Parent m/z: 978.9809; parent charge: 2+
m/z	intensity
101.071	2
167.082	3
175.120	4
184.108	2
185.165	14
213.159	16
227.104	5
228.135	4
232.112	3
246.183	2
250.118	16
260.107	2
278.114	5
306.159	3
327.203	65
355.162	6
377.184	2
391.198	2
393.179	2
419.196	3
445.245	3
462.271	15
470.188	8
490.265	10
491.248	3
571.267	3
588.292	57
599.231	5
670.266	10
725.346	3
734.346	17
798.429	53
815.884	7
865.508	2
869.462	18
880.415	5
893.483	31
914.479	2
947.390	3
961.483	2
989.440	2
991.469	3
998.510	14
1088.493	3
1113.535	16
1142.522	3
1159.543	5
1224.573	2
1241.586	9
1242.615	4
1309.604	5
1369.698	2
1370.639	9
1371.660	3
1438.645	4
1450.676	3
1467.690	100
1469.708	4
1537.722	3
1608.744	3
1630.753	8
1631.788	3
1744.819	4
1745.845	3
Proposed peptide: VINYPEQDEAPLPGQMR
Est. probability: 99%
Mods: none
Molecular formula: C85H133N23O28S
Error: +3.1 ppm
Intensity explained: 82%
Backbone bonds with an ion: 12 of 16
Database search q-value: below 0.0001
Residues whose order the peaks leave open: V1-I2, P11-L12, P13-Q15
Peak identities: 175.120: y(1)+ | 306.159: y(2)+ | 588.292: y(5)+ | 798.429: y(7)+ | 869.462: y(8)+ | 998.510: y(9)+ | 1113.535: y(10)+ | 1241.586: y(11)+ | 1370.639: y(12)+ | 1467.690: y(13)+ | 734.346: y(13)++ | 1630.753: y(14)+ | 815.884: y(14)++ | 213.159: b(2)+ | 327.203: b(3)+ | 490.265: b(4)+ | 1088.493: b(9)+ | 571.267: y(5)-NH3+ | 1224.573: y(11)-NH3+ | 1450.676: y(13)-NH3+ | 725.346: y(13)-H2O++ | 185.165: a(2)+ | 462.271: a(4)+ | 227.104: internal PE | 228.135: internal IN | 232.112: internal QM-CO | 250.118: internal NY-CO | 260.107: internal QM | 278.114: internal NY | 355.162: internal PEQ | 391.198: internal INY | 470.188: internal PEQD | 599.231: internal PEQDE | 670.266: internal PEQDEA | 101.071: Imm-Q

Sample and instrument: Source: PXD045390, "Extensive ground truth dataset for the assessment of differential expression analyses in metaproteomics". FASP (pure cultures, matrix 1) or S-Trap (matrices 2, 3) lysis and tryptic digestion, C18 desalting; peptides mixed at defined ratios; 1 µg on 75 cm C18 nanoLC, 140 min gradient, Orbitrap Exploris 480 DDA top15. Proteolytic enzyme: trypsin. Instrument = Orbitrap Exploris 480; fragmentation = HCD.